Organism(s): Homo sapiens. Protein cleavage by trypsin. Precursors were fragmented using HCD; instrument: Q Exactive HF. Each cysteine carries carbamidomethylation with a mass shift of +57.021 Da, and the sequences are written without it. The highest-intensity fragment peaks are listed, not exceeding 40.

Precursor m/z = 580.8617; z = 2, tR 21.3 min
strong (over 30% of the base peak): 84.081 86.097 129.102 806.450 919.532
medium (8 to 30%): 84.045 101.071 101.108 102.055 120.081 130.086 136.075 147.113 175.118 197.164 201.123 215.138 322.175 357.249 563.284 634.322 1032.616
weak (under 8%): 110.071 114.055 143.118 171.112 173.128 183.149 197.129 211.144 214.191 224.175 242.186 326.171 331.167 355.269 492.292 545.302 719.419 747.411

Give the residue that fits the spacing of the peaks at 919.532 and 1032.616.
A difference of 113.084 is observed; it matches leucine or isoleucine (L/I), residue mass 113.084.

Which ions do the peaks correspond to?
175.118 [y1 +R], 492.292 [y4 +FLG], 719.419 [y6 +NL], 806.450 [y7 +S], 919.532 [y8 +I], 1032.616 [y9 +I], 242.186 [b2 +KI], 355.269 [b3 +I], 224.175 [b2-H2O], 101.108 [a1], 214.191 [a2], 84.081 [immonium K-NH3], 86.097 [immonium L/I], 120.081 [immonium F]

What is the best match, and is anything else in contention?
KIISNLFLGR (firm)

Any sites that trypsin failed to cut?
Yes: after K1 (1 in all).

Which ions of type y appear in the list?
y1, y4, y6, y7, y8 and y9.